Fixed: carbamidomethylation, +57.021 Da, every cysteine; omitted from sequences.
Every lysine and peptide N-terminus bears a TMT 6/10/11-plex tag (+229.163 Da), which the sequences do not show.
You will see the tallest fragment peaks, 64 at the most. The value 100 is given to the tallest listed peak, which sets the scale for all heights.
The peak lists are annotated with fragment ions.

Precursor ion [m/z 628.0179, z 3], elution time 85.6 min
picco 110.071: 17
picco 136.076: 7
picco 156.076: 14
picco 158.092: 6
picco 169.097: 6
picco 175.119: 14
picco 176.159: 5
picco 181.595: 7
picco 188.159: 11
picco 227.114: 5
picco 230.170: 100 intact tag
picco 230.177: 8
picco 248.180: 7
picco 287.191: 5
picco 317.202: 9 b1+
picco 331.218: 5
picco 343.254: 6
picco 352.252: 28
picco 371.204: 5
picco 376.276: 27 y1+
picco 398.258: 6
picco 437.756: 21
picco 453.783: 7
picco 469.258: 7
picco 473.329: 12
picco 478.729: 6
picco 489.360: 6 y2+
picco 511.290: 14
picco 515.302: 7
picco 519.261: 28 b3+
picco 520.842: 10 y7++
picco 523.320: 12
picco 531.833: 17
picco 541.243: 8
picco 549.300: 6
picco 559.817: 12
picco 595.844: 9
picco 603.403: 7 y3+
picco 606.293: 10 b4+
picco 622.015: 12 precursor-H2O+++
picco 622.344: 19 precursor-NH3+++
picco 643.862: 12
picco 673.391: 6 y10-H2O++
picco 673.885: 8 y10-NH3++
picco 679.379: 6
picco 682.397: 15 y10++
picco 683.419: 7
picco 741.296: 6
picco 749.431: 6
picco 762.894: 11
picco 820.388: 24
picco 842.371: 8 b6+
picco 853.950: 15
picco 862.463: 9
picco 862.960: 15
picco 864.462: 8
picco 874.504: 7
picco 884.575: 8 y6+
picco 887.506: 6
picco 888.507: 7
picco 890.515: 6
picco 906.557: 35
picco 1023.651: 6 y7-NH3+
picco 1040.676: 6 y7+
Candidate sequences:
* SSDSVDRPALNLK, carrying a sodium ion in place of a proton (+21.982 Da) at an undetermined site (fairly confident, 90%)
Measured neutral mass: 1881.032 Da

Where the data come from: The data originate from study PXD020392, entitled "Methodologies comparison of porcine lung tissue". Taxon: Sus scrofa domesticus. Experimental condition: material: lung tissue; tmt mix: control and hydrogen sulfide inhalation lung samples; fraction: fraction 4. Digestion of the proteins employed trypsin. Tandem mass spectra were obtained on Orbitrap Fusion Lumos by means of HCD fragmentation.